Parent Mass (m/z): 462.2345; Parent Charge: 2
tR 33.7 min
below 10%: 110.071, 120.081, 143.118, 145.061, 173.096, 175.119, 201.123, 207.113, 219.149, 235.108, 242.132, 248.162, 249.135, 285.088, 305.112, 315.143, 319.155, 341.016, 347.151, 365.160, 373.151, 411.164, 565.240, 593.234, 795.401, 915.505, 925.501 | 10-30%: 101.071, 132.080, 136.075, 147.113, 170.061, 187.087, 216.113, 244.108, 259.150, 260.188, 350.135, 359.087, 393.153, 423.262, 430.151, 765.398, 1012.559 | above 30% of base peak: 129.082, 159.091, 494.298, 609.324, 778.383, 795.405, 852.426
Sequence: AGWDAYLK - 99%
Molecular formula: C44H62N10O12
Calculated monoisotopic mass: 922.4549 Da
Error: -0.5 ppm
Explained intensity: 63%
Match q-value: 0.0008
Precursor neutral mass: 922.454 Da
Order not shown by the fragments: Y6-L7
Identified fragments:
  147.113 y1
  423.262 y3
  494.298 y4
  609.324 y5
  795.405 y6
  852.426 y7
  315.143 b3
  778.383 y6-NH3
  101.071 a2
  207.113 internal AY-CO
  216.113 internal GW-CO
  235.108 internal AY
  244.108 internal GW
  350.135 internal DAY
  373.151 internal WDA
  136.075 immonium Y
  159.091 immonium W

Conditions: The enzyme used for digestion was trypsin.